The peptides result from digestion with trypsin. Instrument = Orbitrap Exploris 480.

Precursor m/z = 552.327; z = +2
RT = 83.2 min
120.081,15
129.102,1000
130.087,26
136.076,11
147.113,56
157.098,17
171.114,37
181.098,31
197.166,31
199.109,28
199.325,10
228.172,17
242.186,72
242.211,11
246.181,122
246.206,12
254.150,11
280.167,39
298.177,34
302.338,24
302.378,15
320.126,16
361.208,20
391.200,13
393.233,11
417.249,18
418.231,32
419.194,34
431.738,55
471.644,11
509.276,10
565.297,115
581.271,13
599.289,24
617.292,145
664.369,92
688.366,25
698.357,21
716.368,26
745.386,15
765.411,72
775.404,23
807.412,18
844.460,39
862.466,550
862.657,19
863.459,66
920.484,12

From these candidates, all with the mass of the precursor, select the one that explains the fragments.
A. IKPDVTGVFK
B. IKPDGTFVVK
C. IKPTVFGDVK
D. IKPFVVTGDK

IKPTVFGDVK, choice C.

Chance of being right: 0.99
Peak identities: 147.113 y1, 246.181 y2, 361.208 y3, 418.231 y4, 565.297 y5, 664.369 y6, 765.411 y7, 862.466 y8, 431.738 y8^2, 242.186 b2, 129.102 y1-H2O, 130.087 y1-NH3, 228.172 y2-H2O, 844.460 y8-H2O, 171.114 int PT-CO, 181.098 int PT-H2O, 199.109 int PT, 280.167 int PTV-H2O, 298.177 int PTV, 320.126 int FGD, 419.194 int VFGD, 617.292 int PTVFGD, 120.081 Imm-F